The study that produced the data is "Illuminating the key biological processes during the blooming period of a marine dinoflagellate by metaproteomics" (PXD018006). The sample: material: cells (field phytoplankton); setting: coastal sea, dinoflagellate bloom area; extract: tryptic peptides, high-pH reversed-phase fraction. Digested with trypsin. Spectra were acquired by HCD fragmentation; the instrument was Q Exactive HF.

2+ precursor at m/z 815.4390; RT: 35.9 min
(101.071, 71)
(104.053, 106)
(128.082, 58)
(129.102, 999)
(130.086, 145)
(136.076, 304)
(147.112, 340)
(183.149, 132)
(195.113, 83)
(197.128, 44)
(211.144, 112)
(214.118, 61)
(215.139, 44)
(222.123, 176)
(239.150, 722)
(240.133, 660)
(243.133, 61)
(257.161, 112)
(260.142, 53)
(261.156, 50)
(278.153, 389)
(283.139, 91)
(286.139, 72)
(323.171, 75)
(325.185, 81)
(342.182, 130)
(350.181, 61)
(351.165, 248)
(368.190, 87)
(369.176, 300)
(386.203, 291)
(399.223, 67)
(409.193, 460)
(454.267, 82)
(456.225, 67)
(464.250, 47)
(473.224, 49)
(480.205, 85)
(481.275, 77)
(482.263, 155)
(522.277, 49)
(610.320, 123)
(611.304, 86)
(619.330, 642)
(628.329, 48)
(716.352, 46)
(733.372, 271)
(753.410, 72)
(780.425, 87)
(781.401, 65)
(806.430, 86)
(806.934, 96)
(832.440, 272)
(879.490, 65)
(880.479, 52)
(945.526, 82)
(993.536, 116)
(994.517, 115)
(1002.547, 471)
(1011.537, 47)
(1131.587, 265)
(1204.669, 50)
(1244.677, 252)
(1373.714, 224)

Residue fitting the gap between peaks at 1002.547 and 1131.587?
Observed difference: 129.040. Matching residue: glutamate (E). Residue mass: 129.043.

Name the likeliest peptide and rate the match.
QKELEGIVNPIMMK
Assignment confidence: 0.99

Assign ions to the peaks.
129.102 [y1-H2O] | 239.150 [b2-H2O] | 240.133 [b2-NH3] | 619.330 [y5] | 1002.547 [y9] | 409.193 [y3] | 278.153 [y2] | 147.112 [y1] | 369.176 [b3-NH3] | 386.203 [b3] | 832.440 [y7] | 733.372 [y6] | 1131.587 [y10] | 1244.677 [y11] | 1373.714 [y12] | 482.263 [b4-NH3] | 130.086 [y1-NH3] | 183.149 [internal PI-CO] | 342.182 [internal PIM] | 610.320 [b5-H2O] | 993.536 [b9-H2O] | 994.517 [b9-NH3] | 211.144 [internal PI] | 257.161 [b2] | 104.053 [immonium M] | 806.934 [precursor-H2O++ M+1] | 368.190 [b3-H2O] | 780.425 [b7-H2O] | 611.304 [b5-NH3] | 806.430 [precursor-H2O++] | 945.526 [y8] | 325.185 [internal NPI] | 481.275 [b4-H2O] | 101.071 [a1] | 456.225 [internal NPIM] | 399.223 [internal EGIV] | 879.490 [b8-H2O] | 781.401 [b7-NH3] | 243.133 [internal EL] | 214.118 [internal VN] | 260.142 [y2-H2O] | 880.479 [b8-NH3] | 522.277 [y4] | 473.224 [internal PIMM] | 628.329 [b5] | 1011.537 [b9] | 716.352 [y6-NH3] | 215.139 [internal EL-CO]

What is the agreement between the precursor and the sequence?
The expected m/z is 815.4388, making the error +0.3 ppm.

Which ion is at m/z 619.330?
The annotation at m/z 619.330 is y5, which stands for the last 5 residues (PIMMK), charge 1+.

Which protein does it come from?
Heat shock protein 70 (PCOR1329_LOCUS9040, A0ABN9Q5M9, Prorocentrum cordatum), residues 476 to 489 (other genes whose proteins hold it: 7).